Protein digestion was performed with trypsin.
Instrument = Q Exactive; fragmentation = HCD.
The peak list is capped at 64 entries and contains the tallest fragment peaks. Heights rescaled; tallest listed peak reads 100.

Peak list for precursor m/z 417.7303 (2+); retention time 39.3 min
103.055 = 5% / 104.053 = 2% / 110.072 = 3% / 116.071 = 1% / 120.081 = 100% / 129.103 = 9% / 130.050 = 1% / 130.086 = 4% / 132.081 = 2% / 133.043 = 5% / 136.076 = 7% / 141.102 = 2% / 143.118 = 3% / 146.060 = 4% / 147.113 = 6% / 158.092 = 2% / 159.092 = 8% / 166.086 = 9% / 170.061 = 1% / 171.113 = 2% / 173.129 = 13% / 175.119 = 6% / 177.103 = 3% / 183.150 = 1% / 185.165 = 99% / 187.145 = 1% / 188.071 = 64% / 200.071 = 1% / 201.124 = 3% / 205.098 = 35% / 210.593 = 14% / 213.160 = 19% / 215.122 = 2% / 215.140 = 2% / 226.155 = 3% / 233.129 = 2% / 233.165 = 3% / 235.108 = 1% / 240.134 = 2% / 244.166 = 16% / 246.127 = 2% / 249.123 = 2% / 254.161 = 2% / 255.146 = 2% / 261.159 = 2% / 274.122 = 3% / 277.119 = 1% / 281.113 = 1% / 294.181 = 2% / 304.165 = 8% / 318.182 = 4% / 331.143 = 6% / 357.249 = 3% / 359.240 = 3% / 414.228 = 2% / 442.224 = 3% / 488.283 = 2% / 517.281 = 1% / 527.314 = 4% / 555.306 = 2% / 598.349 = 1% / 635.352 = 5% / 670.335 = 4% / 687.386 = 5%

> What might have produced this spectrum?
1. FGLC(+57.02)LPK - 0.99

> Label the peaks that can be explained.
{"y1+": 147.113, "y2+": 244.166, "y3+": 357.249, "y4+": 517.281, "y6+": 687.386, "b2+": 205.098, "b3+": 318.182, "y1-H2O+": 129.103, "y1-NH3+": 130.086, "y2-H2O+": 226.155, "b6-H2O+": 670.335, "a2+": 177.103, "int GLC(+57.02)": 331.143, "immonium F": 120.081, "immonium C(cam)": 133.043}

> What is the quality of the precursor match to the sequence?
Theory gives m/z 417.7307; the error is then -1.1 ppm.

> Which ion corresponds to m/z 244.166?
m/z 244.166 is assigned as y2+, that is, the last 2 residues (PK), charge 1+.

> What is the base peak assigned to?
The peak at m/z 120.081 is the ion immonium F, which here means the immonium ion of phenylalanine.

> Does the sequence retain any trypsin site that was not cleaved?
Zero.